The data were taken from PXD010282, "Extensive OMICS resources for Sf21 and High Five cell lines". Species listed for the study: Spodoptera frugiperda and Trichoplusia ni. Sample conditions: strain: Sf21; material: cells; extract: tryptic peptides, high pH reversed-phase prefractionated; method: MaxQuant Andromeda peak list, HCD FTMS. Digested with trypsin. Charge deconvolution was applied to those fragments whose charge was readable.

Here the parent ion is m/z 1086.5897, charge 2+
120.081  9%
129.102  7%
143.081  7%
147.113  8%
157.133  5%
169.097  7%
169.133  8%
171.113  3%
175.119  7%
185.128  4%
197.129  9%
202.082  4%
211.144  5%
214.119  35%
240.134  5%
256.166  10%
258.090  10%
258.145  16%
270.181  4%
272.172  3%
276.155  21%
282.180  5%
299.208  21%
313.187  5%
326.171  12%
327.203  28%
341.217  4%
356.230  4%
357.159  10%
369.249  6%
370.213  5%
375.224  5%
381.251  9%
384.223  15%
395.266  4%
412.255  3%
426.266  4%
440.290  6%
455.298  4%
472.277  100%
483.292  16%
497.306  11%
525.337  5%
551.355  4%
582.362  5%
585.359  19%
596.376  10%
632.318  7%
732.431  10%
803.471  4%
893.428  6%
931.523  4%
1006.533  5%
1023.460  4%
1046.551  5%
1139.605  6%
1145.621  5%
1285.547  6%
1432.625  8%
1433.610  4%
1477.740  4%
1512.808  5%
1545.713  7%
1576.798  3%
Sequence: AAAILGVVANM(ox)VDQAFLPVEK [firm]
PTMs: oxidation on M11 | Elemental formula: C98H162N24O29S | Backbone bonds with an ion: 17 of 20 | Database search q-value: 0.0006 | Observed mass: 2171.165 Da | Order not fixed by the main ion series: A9-M11
Ion assignments:
imm. F	120.08
y1-H2O	129.10
b2	143.08
y1	147.11
internal AI-CO	157.13
internal PV-CO	169.13
internal LG	171.11
internal AI	185.13
internal PV	197.13
internal LP	211.14
b3	214.12
internal AAI	256.17
y2-H2O	258.15
internal LGV	270.18
y2	276.16
a4	299.21
internal PVE	326.17
b4	327.20
internal AAIL	369.25
y3	375.22
internal VVAN	384.22
b5	440.29
y4	472.28
b6	497.31
y5	585.36
b7	596.38
y6	732.43
y7	803.47
y8	931.52
y9	1046.55
y10	1145.62
y13	1477.74
y14-CH4SO	1512.81
y14	1576.80